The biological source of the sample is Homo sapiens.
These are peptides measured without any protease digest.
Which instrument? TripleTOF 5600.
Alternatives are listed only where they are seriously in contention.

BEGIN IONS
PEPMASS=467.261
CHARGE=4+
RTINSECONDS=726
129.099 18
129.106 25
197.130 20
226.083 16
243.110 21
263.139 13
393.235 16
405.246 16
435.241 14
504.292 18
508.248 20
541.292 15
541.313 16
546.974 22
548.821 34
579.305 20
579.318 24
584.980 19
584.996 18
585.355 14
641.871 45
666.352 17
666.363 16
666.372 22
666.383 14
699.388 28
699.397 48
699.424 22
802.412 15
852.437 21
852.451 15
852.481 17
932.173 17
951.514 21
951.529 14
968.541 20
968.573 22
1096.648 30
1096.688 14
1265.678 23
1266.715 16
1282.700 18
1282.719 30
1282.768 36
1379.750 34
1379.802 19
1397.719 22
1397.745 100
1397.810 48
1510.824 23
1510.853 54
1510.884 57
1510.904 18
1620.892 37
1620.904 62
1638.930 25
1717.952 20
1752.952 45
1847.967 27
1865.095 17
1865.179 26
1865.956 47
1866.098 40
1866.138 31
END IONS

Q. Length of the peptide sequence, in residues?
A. Peptide length = 16 residues.

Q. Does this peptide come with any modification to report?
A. No.

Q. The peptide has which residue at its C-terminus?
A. G = glycine.

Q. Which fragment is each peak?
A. y(7)++ 435.241; y(8) 968.541; y(9) 1096.648; y(9)++ 548.821; y(11) 1282.719; y(11)++ 641.871; y(12) 1397.745; y(12)++ 699.388; y(13) 1510.853; y(13)+++ 504.292; y(14) 1638.930; y(14)+++ 546.974; y(15) 1752.952; y(15)+++ 584.996; y(6)-NH3 666.372; y(7)-NH3 852.451; y(8)-NH3 951.514; y(12)-H2O 1379.750; y(14)-H2O 1620.892

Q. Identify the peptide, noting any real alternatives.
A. LNQIDSVKVWPRRPTG
Assignment confidence: 99%

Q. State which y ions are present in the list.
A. y7, y8, y9, y11, y12, y13, y14 and y15.

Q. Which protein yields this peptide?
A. Alpha-2-HS-glycoprotein (AHSG, P12763, Bos taurus), residues 60 to 75.

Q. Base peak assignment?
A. You are looking at y(12) at m/z 1397.745, which corresponds to the last 12 residues (DSVKVWPRRPTG), charge 1+.